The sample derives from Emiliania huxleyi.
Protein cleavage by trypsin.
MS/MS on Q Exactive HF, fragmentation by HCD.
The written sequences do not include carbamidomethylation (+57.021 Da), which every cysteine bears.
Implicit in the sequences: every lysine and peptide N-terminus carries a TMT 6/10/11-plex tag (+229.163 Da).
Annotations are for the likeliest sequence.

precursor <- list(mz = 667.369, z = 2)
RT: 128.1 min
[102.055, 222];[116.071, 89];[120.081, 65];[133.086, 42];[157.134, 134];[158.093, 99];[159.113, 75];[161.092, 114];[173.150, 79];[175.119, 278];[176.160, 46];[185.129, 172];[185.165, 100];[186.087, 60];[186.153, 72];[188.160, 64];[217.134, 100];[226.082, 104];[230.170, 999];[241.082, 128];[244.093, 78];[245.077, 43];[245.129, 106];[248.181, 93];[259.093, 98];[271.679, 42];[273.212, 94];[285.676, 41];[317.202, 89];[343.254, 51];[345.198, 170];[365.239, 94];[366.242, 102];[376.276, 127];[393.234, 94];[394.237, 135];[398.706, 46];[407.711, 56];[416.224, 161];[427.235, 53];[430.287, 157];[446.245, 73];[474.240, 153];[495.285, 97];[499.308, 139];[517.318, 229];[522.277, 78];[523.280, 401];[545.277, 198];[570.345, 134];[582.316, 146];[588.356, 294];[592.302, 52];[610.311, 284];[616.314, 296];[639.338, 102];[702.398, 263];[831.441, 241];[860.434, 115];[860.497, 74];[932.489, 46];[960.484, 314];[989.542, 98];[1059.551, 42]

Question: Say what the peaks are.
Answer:
- 175.12: y1 +R
- 860.50: y8
- 989.54: y9 +E
- 345.20: b1 +D
- 474.24: b2 +E
- 545.28: b3 +A
- 616.31: b4 +A
- 860.43: b6 +PF
- 158.09: y1-17
- 317.20: a1
- 446.25: a2
- 102.06: imm. E
- 120.08: imm. F
- 230.17: cleaved tag

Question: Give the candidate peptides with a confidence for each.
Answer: DEAAPFLSVR, probability 99%

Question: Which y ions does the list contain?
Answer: y1, y8 and y9.

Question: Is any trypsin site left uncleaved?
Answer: None present.

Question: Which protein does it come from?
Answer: RmlD-like substrate binding domain-containing protein (EHUX00137_LOCUS43050, A0A7S3TTI3), residues 195 to 204; it is shared, with other genes numbering 2.